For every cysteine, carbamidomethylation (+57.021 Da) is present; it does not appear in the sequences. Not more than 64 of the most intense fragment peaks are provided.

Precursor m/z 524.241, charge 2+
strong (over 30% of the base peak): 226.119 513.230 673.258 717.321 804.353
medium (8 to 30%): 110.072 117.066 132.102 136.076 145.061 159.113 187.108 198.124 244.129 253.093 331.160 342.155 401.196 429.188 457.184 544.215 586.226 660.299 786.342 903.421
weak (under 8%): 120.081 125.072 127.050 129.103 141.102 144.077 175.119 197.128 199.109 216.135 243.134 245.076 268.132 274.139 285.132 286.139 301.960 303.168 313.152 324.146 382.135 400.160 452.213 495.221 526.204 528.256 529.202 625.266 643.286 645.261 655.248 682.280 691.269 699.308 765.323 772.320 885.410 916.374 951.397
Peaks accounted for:
y1 132.102
y4 513.230
y5 660.299
y6 717.321
y7 804.353
y8 903.421
y8²⁺ 452.213
b2 145.061
b3 244.129
b4 331.160
b9 916.374
y2-H2O 243.134
y4-H2O 495.221
y6-H2O 699.308
y7-H2O 786.342
y8-H2O 885.410
b2-H2O 127.050
b3-H2O 226.119
b4-H2O 313.152
a2 117.066
a3 216.135
a4 303.168
internal SV-CO 159.113
internal SV 187.108
internal DE 245.076
internal HD 253.093
internal SVS 274.139
internal GFH 342.155
internal HDE 382.135
internal FHD 400.160
internal SGFH 429.188
internal GFHD 457.184
internal FHDE 529.202
imm. H 110.072
imm. F 120.081
Ranking:
1. GSVSGFHDEL: near certain, 99%
Mods: none
Molecular formula: C45H66N12O17
Theoretical neutral mass: 1046.4669 Da
Share of listed intensity explained: 75%
Observed mass: 1046.467 Da

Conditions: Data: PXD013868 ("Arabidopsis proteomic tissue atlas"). The sample comes from Arabidopsis thaliana. Conditions of this sample: strain: Columbia-0; genotype: wild type. Proteolysis: trypsin. How were the spectra acquired? On Q Exactive HF, using HCD.